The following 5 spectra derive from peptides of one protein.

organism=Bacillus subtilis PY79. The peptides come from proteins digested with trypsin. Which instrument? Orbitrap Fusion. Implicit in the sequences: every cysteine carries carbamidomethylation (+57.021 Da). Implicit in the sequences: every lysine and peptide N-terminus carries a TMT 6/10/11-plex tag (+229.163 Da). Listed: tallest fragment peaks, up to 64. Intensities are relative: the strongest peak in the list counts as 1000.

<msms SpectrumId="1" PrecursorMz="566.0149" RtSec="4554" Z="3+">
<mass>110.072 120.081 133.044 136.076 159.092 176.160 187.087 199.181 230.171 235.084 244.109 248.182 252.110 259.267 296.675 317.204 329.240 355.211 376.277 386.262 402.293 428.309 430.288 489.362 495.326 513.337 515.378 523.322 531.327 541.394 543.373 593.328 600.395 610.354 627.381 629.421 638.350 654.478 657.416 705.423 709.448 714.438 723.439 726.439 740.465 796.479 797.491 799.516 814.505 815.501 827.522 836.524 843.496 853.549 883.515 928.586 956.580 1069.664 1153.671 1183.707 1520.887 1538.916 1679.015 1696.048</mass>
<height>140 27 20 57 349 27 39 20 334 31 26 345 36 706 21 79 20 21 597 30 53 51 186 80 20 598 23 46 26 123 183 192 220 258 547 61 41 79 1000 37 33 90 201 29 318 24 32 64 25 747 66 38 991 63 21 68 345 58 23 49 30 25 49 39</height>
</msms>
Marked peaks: 657.42 [b5] | 843.50 [b6] | 815.50 [a6] | 513.34 [y2] | 376.28 [y1] | 627.38 [y3] | 159.09 [imm W] | 956.58 [b7] | 230.17 [cleaved tag] | 740.47 [y4] | 610.35 [y3-NH3] | 600.40 [b4] | 723.44 [y4-NH3] | 430.29 [b2] | 543.37 [b3] | 110.07 [imm H] | 317.20 [b1] | 928.59 [a7] | 853.55 [y5] | 629.42 [a5] | 1069.66 [b8] | 402.29 [a2] | 1183.71 [b9] | 1696.05 [parent] | 836.52 [y5-NH3] | 252.11 [internal NH] | 244.11 [internal GW] | 1153.67 [y8] | 515.38 [a3] | 495.33 [y2-H2O]
Top hit: SILGGWIINHK (prob. 99%)

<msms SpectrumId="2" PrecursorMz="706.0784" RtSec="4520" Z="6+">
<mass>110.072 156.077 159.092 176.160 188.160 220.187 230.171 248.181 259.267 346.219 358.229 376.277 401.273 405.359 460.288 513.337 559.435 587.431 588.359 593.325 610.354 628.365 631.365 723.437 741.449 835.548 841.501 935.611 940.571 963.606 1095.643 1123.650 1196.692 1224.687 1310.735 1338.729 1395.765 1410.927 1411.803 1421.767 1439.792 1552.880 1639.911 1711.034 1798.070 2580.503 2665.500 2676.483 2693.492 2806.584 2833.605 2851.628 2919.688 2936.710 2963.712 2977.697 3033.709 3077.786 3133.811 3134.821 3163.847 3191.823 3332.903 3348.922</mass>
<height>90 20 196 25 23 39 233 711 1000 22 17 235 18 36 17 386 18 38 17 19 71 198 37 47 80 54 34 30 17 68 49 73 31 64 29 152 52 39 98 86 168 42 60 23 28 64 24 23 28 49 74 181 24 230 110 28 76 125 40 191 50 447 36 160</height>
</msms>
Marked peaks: 3191.82 [b21] | 513.34 [y2] | 376.28 [y1] | 230.17 [cleaved tag] | 628.37 [y3] | 159.09 [imm W] | 3134.82 [b20] | 2851.63 [b17] | 1338.73 [b7] | 3077.79 [b19] | 110.07 [imm H] | 1421.77 [b8-H2O] | 741.45 [y4] | 2833.61 [b17-H2O] | 610.35 [y3-H2O] | 963.61 [b4] | 2580.50 [b14] | 1224.69 [b6] | 835.55 [b3] | 3163.85 [a21] | 723.44 [y4-H2O] | 587.43 [b1] | 1196.69 [a6] | 935.61 [a4] | 1310.74 [a7] | 559.44 [a1]
Top hit: KFTQCTNTISPEKKPSSILGGWIIN[Deamidated]HK (prob. 99%)

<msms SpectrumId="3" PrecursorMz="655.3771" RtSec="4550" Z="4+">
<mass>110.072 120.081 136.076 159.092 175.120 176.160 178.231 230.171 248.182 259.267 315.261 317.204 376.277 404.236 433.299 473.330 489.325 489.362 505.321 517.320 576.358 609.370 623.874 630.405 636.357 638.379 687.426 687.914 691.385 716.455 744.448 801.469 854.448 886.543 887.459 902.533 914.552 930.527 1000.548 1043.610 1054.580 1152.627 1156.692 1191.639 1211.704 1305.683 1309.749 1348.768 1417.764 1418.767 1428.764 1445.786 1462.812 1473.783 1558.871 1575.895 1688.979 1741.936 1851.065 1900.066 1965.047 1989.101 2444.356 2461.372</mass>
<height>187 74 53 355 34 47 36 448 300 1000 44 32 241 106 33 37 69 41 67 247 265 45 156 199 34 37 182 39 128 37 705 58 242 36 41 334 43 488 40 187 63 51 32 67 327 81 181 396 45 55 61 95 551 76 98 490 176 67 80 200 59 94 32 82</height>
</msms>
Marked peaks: 744.45 [b6] | 1462.81 [y8] | 1575.90 [y9] | 930.53 [b7] | 230.17 [cleaved tag] | 1348.77 [y7] | 159.09 [imm W] | 902.53 [a7] | 1211.70 [y6] | 576.36 [y3] | 517.32 [b3] | 854.45 [y5] | 376.28 [y1] | 630.41 [b4] | 1043.61 [b8] | 110.07 [imm H] | 687.43 [b5] | 1309.75 [parent^2] | 1688.98 [y10] | 691.39 [y4] | 404.24 [b2] | 1558.87 [y9-NH3] | 1445.79 [y8-NH3] | 1989.10 [y13] | 489.33 [a3] | 505.32 [y2] | 136.08 [imm Y] | 609.37 [internal NHK] | 716.46 [a6] | 636.36 [internal KYD] | 317.20 [b1] | 1156.69 [b9]
Top hit: SSILGGWIINHKYDAEK (prob. 99%)

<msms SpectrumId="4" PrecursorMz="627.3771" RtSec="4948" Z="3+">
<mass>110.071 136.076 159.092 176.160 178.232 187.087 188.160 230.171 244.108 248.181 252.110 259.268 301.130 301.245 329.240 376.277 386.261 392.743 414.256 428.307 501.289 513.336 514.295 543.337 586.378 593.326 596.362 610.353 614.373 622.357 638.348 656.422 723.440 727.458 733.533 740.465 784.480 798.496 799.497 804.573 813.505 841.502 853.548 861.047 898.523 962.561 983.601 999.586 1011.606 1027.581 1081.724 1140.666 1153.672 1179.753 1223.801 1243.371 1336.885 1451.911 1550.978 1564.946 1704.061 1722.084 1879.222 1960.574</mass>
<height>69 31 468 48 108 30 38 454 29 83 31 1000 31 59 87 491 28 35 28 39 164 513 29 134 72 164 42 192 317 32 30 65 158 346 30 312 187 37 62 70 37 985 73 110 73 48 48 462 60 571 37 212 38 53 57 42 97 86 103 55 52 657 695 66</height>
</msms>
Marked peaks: 841.50 [b7] | 1027.58 [b8] | 513.34 [y2] | 376.28 [y1] | 159.09 [imm W] | 999.59 [a8] | 230.17 [cleaved tag] | 727.46 [b5] | 614.37 [b4] | 740.47 [y4] | 1140.67 [b9] | 610.35 [y3-NH3] | 784.48 [b6] | 501.29 [b3] | 723.44 [y4-NH3] | 853.55 [y5] | 586.38 [a4] | 110.07 [imm H] | 596.36 [b4-H2O] | 1153.67 [y8] | 813.51 [a7] | 301.13 [internal GGW] | 252.11 [internal NH] | 244.11 [internal GW] | 414.26 [b2] | 386.26 [a2]
Top hit: PSSILGGWIINHK (prob. 99%)

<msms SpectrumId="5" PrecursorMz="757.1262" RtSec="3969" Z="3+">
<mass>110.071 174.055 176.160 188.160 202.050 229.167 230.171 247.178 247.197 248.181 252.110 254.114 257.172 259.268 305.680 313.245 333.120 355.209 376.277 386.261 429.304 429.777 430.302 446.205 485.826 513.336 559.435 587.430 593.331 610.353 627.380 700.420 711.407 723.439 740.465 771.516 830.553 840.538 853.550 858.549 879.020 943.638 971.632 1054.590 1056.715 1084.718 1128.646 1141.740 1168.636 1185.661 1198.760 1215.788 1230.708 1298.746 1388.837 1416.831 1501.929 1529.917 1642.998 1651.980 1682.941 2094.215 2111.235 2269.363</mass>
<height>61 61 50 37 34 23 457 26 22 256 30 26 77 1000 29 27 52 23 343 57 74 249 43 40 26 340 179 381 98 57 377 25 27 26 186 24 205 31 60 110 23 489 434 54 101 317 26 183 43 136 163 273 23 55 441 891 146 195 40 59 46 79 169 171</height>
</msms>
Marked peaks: 1416.83 [b9] | 943.64 [a5] | 230.17 [cleaved tag] | 1388.84 [a9] | 971.63 [b5] | 587.43 [b1] | 627.38 [y3] | 376.28 [y1] | 513.34 [y2] | 1084.72 [b6] | 429.78 [b4^2] | 830.55 [a4] | 1529.92 [b10] | 740.47 [y4] | 1141.74 [b7] | 559.44 [a1] | 2269.36 [parent] | 1198.76 [b8] | 1501.93 [a10] | 1185.66 [y8] | 858.55 [b4] | 1056.72 [a6] | 593.33 [y8^2] | 257.17 [y2^2] | 110.07 [imm H] | 853.55 [y5] | 386.26 [b3^2] | 610.35 [y3-NH3] | 1298.75 [y9] | 1054.59 [y6-NH3] | 333.12 [internal GGW[Dioxidation]] | 1682.94 [y13] | 1168.64 [y8-NH3] | 1643.00 [b11] | 446.21 [internal LGGW[Dioxidation]] | 840.54 [b4-H2O] | 252.11 [internal NH] | 305.68 [y3-NH3^2] | 1128.65 [y7] | 723.44 [y4-NH3] | 771.52 [b3] | 879.02 [b12^2]
Top hit: KPSSILGGW[Dioxidation]IINHK (prob. 90%)

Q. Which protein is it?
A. Spore coat protein E (cotE, P14016).

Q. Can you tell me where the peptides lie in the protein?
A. KFTQCTNTISPEKKPSSILGGWIINHK (18-44), KPSSILGGWIINHK (31-44), PSSILGGWIINHK (32-44), SSILGGWIINHKYDAEK (33-49), SILGGWIINHK (34-44).

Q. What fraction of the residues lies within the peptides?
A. 32 of its 181 residues (18%).